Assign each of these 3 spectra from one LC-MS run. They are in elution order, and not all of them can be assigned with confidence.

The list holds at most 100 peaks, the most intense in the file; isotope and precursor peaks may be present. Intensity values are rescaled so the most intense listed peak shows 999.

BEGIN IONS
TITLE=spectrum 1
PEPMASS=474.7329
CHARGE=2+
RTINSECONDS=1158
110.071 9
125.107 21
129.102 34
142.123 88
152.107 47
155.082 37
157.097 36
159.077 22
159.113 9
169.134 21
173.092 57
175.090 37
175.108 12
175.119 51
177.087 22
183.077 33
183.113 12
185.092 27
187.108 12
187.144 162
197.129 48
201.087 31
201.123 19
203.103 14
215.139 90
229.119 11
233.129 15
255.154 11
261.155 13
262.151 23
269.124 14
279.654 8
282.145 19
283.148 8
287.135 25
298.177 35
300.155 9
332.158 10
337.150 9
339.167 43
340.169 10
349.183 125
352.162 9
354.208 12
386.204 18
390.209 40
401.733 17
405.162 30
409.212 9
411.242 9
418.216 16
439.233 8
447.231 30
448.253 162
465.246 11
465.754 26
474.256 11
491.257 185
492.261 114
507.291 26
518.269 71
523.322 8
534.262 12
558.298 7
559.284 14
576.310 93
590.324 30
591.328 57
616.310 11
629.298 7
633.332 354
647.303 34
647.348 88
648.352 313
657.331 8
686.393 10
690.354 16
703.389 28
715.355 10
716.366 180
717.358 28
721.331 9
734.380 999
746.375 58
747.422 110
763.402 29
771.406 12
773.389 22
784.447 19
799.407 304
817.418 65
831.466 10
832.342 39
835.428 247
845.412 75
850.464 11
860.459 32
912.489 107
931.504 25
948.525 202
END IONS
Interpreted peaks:
175.119 → y1 +R
262.151 → y2 +S
390.209 → y3 +Q
447.231 → y4 +G
518.269 → y5 +A
647.303 → y6 +E
746.375 → y7 +V
817.418 → y8 +A
409.212 → y8++
629.298 → y6-H2O
799.407 → y8-H2O
175.090 → a2
Candidates, best first:
#1 MAVEAGQSR	highly likely, 90%
Modifications: none
Mass error: +1.9 ppm
Explained intensity: 13%
Cleavages seen: 8 of 8
Protein match: Regulator of MON1-CCZ1 complex (RMC1, Q96DM3)
Probably co-isolated: EAVGVTSQR [z=2] - b2 201.087, b3 300.155, y4 491.257, y5 590.324, y6 647.348

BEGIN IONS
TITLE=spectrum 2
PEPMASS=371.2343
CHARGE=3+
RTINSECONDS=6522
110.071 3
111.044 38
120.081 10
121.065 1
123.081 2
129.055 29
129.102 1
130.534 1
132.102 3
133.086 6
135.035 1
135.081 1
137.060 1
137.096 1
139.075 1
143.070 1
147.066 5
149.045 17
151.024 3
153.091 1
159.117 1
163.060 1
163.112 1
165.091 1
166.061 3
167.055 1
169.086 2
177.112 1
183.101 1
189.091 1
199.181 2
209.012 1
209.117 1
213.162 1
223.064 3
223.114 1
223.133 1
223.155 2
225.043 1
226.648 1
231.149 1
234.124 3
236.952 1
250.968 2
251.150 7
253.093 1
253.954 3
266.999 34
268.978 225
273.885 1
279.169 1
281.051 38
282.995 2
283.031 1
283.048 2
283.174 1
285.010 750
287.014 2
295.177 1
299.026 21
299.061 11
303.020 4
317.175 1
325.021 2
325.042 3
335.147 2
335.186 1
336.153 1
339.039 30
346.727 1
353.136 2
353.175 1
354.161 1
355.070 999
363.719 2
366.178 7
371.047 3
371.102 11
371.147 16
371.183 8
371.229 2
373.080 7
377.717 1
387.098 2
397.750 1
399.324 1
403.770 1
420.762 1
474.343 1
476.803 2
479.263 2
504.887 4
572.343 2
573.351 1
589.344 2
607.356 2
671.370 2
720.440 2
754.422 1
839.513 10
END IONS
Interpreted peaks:
132.102 → y1 +L
279.169 → y2 +F
251.150 → b2 +IH
366.178 → b3 +D
479.263 → b4 +I
607.356 → b5 +K
720.440 → b6 +L
589.344 → b5-H2O
295.177 → b5-H2O++
223.155 → a2
110.071 → imm H
120.081 → imm F
Candidates, best first:
#1 IHDIKLLFL	about even, 60%

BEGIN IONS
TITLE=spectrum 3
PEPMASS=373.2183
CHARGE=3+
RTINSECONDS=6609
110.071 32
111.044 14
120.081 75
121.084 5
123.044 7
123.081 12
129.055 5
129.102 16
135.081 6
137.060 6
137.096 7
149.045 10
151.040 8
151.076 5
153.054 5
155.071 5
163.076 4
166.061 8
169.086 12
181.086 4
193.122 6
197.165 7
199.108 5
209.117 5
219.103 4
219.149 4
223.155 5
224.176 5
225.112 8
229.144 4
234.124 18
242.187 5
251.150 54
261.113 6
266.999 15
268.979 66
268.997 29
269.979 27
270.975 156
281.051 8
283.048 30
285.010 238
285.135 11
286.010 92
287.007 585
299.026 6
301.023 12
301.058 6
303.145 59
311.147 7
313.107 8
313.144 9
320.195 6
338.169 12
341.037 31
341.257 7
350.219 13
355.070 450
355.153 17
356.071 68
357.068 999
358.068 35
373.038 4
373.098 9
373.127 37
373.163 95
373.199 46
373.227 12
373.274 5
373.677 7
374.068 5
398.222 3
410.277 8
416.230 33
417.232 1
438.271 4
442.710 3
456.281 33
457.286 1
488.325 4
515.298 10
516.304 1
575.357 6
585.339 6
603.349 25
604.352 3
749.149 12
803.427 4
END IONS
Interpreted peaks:
303.145 → y2 +HF
416.230 → y3 +I
515.298 → y4 +V
242.187 → b2 +KL
341.257 → b3 +V
456.281 → b4 +D
603.349 → b5 +F
285.135 → y2-H2O
398.222 → y3-H2O
224.176 → b2-H2O
438.271 → b4-H2O
585.339 → b5-H2O
575.357 → a5
110.071 → imm H
120.081 → imm F
121.084 → imm F 13C
417.232 → y3 13C
457.286 → b4 13C
516.304 → y4 13C
604.352 → b5 13C
Candidates, best first:
#1 KLVDFVIHF	highly likely, 90%
Modifications: none
Mass error: -0.1 ppm
Explained intensity: 9%
Cleavages seen: 6 of 8
Protein match: Actin-related protein 2/3 complex subunit 4 (ARPC4, P59998)

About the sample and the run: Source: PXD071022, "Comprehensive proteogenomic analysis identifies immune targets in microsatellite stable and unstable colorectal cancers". The sample was prepared from Homo sapiens. No protease was used to prepare these peptides. The data come from Orbitrap Ascend.